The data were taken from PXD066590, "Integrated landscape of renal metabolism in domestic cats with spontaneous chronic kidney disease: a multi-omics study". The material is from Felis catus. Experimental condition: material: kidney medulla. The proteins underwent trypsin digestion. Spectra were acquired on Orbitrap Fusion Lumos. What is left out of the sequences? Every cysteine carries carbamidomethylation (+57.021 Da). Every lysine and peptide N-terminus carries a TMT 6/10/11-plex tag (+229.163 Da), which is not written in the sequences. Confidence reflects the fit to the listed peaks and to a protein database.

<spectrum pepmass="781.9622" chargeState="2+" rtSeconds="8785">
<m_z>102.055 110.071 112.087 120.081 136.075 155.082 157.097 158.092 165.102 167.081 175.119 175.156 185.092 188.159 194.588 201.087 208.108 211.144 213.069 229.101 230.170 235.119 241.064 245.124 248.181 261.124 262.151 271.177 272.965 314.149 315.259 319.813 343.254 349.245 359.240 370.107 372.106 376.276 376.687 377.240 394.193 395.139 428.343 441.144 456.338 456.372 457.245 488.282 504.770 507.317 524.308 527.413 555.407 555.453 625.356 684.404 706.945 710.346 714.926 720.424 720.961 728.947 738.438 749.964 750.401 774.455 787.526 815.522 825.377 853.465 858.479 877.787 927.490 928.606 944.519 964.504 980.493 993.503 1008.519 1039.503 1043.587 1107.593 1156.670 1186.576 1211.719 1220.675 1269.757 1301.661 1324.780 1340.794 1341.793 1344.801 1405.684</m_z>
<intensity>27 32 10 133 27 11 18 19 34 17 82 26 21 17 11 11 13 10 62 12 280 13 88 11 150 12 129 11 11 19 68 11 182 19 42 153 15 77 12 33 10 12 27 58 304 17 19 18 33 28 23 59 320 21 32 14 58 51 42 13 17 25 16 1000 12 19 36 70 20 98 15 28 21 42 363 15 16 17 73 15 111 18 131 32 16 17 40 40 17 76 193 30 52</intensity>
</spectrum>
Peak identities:
  102.055 E immonium
  112.087 R-NH3 immonium
  136.075 Y immonium
  158.092 y1-NH3
  175.119 y1
  230.170 whole tag
  271.177 y2-NH3
  315.259 a1
  343.254 b1
  359.240 y3
  428.343 a2
  456.338 b2
  488.282 y4
  527.413 a3
  555.407 b3
  684.404 y6-CH4SO
  749.964 prec-CH4SO++
  787.526 a5
  815.522 b5
  928.606 b6
  944.519 y8-CH4SO
  1008.519 y8
  1043.587 y9-CH4SO
  1107.593 y9
  1156.670 y10-CH4SO
  1211.719 b9-CH4SO
  1220.675 y10
Best match: LLVPYLM(+15.99)EAIR 99%
Mods: oxidation on M7; Calculated mass: 1561.9105 Da; Precursor error: -0.4 ppm; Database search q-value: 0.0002; Protein match: 3-hydroxyacyl-CoA dehydrogenase (HADH, A0ABI7YAW0); Taxon: Felis catus; Measured neutral mass: 1561.910 Da; Stretches of unproven order: P4-Y5, A9-I10
Probable second peptide in the scan: FFTIDLYGDSR (2+), giving y2 262.151, b2 524.308, b3 625.356, y6 710.346, b4 738.438, y7 825.377, b5 853.465, y9 1039.503, y10 1186.576, b9 1301.661